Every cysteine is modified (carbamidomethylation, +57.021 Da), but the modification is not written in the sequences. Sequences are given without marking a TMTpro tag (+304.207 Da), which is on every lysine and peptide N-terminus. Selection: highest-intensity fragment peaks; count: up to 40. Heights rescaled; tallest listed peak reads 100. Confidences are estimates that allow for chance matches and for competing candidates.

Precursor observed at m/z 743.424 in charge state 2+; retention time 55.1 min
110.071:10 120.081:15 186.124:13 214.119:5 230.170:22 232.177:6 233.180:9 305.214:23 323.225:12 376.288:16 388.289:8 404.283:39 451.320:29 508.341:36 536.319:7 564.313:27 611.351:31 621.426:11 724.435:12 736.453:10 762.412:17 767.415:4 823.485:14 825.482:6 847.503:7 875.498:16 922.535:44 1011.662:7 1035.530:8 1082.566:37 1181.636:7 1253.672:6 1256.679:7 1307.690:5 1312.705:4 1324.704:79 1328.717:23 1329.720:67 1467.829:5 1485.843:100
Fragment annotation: y(1) +K = 451.320, y(2) +C = 611.351, y(3) +I = 724.435, y(4) +T = 825.482, y(5) +P = 922.535, y(6) +C = 1082.566, b(1) +V = 404.283, b(2) +C = 564.313, b(4) +PT = 762.412, b(5) +I = 875.498, b(6) +C = 1035.530, a(1) = 376.288, a(2) = 536.319, a(5) = 847.503, precursor = 1485.843, intact tag = 305.214
Candidate: VCPTICK
Chance of being right: 0.99
Other possibilities: nothing close
Molecular formula: C52[13C]14H114N12[15N]4O17S2; Calculated mass: 1484.8340 Da; Matched intensity: 52%; Bonds covered: 6 of 6; Species: Rattus norvegicus; Measured neutral mass: 1484.833 Da; Residues whose order the peaks leave open: none

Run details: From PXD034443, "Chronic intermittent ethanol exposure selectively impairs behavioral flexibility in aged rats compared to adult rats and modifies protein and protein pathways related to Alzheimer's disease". This one is from Rattus norvegicus. Experimental condition: material: hippocampus; time: young adult (8 weeks old at start); tmt mix: ethanol gavage and water gavage rats; fraction: 12. Peptides were generated by digestion with trypsin. The measurements were made on Q Exactive HF.